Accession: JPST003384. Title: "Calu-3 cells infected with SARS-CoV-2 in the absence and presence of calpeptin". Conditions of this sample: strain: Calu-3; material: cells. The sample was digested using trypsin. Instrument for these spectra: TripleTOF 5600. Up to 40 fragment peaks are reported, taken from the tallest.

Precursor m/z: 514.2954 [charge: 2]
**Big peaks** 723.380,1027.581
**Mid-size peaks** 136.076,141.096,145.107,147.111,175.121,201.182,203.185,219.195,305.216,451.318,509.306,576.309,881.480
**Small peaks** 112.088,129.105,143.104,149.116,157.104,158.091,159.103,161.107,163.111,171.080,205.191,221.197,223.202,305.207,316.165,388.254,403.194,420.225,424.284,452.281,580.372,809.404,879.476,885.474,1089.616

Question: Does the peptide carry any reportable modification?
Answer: Yes, record an iTRAQ 8-plex tag on the N-terminus.

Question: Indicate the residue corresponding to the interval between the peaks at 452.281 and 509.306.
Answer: Peak-to-peak difference 57.025; matches glycine (G), residue mass 57.021.

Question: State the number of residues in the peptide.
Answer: Peptide length = 7 residues.

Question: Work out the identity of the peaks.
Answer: 175.121 is y1 +R | 420.225 is y4 +STG | 576.309 is y6 +GV | 452.281 is b1 +[+304.2054]-F | 509.306 is b2 +G | 158.091 is y1-NH3 | 316.165 is y3-NH3 | 403.194 is y4-NH3 | 424.284 is a1 | 580.372 is a3 | 112.088 is immonium R-NH3 | 305.216 is tag ion

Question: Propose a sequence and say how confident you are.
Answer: [+304.2054]-FGVSTGR
Posterior probability: 0.90

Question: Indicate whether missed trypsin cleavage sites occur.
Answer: Missed cleavages: none.